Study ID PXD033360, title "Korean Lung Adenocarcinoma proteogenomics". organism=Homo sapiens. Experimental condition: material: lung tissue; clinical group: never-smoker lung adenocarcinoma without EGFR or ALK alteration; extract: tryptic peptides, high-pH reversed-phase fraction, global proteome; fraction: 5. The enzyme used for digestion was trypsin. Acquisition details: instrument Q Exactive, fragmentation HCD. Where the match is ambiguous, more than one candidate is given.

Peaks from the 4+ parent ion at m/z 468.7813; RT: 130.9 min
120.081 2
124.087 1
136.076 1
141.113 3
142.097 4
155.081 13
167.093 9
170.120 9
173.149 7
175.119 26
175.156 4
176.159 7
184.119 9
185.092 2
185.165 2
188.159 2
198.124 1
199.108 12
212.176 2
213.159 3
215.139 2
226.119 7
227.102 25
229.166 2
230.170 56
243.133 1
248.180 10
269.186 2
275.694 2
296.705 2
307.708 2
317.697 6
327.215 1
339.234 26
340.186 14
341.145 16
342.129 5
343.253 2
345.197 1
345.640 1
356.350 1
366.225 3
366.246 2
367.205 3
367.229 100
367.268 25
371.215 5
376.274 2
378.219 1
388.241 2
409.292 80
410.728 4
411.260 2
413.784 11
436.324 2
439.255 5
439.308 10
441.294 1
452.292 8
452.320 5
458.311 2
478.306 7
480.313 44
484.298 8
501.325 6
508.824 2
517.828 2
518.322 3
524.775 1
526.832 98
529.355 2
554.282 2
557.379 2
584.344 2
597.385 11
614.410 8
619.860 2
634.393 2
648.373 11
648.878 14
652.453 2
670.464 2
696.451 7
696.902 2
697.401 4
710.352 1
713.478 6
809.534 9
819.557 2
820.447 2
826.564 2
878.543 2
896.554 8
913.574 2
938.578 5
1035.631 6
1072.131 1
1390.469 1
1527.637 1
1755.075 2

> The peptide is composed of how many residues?
Length: 15 residues.

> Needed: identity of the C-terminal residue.
R, that is, arginine.

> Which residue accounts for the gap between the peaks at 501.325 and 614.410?
Difference 113.085, in line with leucine or isoleucine (L/I) (residue mass 113.084).

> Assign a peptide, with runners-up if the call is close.
#1 (tmt)-HLPGADPELVLLGRR, confident

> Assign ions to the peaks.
[(367.229, "b1"), (526.832, "y9²⁺"), (230.170, "tag ion"), (480.313, "b2"), (339.234, "a1"), (175.119, "y1"), (227.102, "internal PE"), (341.145, "internal PGAD"), (340.186, "internal PEL"), (648.878, "y12²⁺ isotope"), (155.081, "internal PG"), (199.108, "internal PE-CO"), (597.385, "y5-NH3"), (413.784, "y7²⁺"), (648.373, "y12²⁺"), (184.119, "b1²⁺"), (809.534, "y7-NH3"), (484.298, "y4-NH3"), (614.410, "y5"), (478.306, "y8²⁺"), (226.119, "internal PGA"), (696.451, "y6-NH3"), (1035.631, "y9-NH3"), (501.325, "y4"), (317.697, "b4²⁺"), (713.478, "y6"), (342.129, "internal DPE"), (938.578, "y8-NH3"), (439.255, "internal PELV"), (371.215, "y3-NH3"), (452.320, "a2"), (410.728, "b6²⁺"), (213.159, "internal LV"), (518.322, "y9-NH3²⁺"), (388.241, "y3"), (826.564, "y7"), (307.708, "y5²⁺"), (619.860, "y11²⁺"), (185.165, "internal LV-CO"), (215.139, "internal EL-CO"), (820.447, "b6"), (584.344, "y10²⁺"), (696.902, "y13²⁺"), (634.393, "b4"), (517.828, "y9-H2O²⁺"), (327.215, "internal LGR"), (243.133, "internal EL")]

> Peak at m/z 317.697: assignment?
m/z 317.697, ion b4²⁺, the first 4 residues (HLPG), charge 2+.

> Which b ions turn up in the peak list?
b1, b2, b4 and b6.